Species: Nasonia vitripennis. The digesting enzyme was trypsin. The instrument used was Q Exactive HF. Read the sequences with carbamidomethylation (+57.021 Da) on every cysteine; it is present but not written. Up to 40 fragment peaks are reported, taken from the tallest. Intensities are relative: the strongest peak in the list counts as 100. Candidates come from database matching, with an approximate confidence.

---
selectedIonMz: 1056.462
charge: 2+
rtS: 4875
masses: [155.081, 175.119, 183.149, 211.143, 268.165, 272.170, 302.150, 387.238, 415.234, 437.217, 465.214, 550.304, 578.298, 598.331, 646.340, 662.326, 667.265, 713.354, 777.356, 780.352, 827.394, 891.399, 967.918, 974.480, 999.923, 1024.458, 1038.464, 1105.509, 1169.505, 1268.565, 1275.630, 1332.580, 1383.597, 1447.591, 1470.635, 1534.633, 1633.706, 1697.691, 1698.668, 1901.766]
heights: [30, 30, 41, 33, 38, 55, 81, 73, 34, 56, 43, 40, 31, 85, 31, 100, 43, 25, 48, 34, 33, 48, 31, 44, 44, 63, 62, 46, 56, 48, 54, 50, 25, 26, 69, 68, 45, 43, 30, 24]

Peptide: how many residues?
A total of 18 residues.

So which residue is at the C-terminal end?
Residue: arginine (R).

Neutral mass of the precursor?
2110.909 Da, found by subtracting 1.00728 from the m/z and multiplying the difference by 2.

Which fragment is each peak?
y1 +R 175.119 | y2 +P 272.170 | y6 662.326 | y7 +N(+0.98) 777.356 | y8 +N 891.399 | y9 +F 1038.464 | y10 +M 1169.505 | y11 +Y 1332.580 | y12 +D 1447.591 | y13 +S 1534.633 | y14 +Y 1697.691 | y16 +GF 1901.766 | y17++ +P 999.923 | b2 +LP 211.143 | b3 +G 268.165 | b4 +F 415.234 | b5 +Y 578.298 | b7 +SD 780.352 | y6-CH4SO 598.331 | y7-CH4SO 713.354 | y8-CH4SO 827.394 | y10-CH4SO 1105.509 | y11-CH4SO 1268.565 | y12-CH4SO 1383.597 | y13-CH4SO 1470.635 | y17-CH4SO++ 967.918 | a2 183.149 | a4 387.238 | a5 550.304 | parent-CH4SO++ 1024.458 | int(PG) 155.081 | int(PGF) 302.150 | int(PGFY) 465.214

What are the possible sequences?
#1 LPGFYSDYMFNN(+0.98)GVSM(+15.99)PR [near certain]

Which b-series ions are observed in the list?
b2, b3, b4, b5 and b7.

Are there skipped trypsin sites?
None were missed.